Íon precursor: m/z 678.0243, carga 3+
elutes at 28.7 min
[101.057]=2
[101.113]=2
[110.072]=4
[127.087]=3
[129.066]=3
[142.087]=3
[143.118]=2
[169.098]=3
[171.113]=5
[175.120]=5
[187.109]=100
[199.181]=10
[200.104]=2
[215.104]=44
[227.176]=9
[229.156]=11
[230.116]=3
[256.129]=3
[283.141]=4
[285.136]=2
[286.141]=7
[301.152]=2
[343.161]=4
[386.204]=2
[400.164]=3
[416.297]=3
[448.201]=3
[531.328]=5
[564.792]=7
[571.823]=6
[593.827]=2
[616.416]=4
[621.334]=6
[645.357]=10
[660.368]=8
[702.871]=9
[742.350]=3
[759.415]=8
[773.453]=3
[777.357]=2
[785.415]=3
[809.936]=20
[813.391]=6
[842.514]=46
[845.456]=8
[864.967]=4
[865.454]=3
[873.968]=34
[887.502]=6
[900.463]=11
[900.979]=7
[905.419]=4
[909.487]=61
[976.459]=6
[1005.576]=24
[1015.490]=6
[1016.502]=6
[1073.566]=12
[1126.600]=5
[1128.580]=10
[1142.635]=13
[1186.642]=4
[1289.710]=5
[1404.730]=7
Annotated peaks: 175.120 = y1 | 416.297 = y3 | 616.416 = y5 | 842.514 = y7 | 1005.576 = y8 | 1142.635 = y9 | 571.823 = y9(2+) | 1289.710 = y10 | 645.357 = y10(2+) | 1404.730 = y11 | 702.871 = y11(2+) | 759.415 = y12(2+) | 809.936 = y13(2+) | 845.456 = y14(2+) | 873.968 = y15(2+) | 909.487 = y16(2+) | 215.104 = b2 | 286.141 = b3 | 343.161 = b4 | 864.967 = y15-H2O(2+) | 865.454 = y15-NH3(2+) | 900.979 = y16-NH3(2+) | 187.109 = a2 | 129.066 = internal AG | 143.118 = internal VA-CO | 171.113 = internal VA | 200.104 = internal AGA | 230.116 = internal GAT | 285.136 = internal FH | 301.152 = internal AGAT | 400.164 = internal DFH | 448.201 = internal FHY | 110.072 = imm(H)
Possible sequences: {"DVAGATIDFHYPETVKLR": 0.99}
Modified residues: none | Formula: C92H142N24O28 | Calculated mass: 2031.0425 Da | Matched intensity: 73% | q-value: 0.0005

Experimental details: The sample was obtained from Desulfofundulus sp. TPOSR. Recorded for this sample: strain: TPOSR (DSM 110707); genome: GCF_011393055.1; material: cells; treatment: methanol (20 mM) as electron donor; time: mid-exponential phase. Proteins were subjected to digestion with trypsin. Note that the data were acquired on Orbitrap Exploris 480 with HCD fragmentation.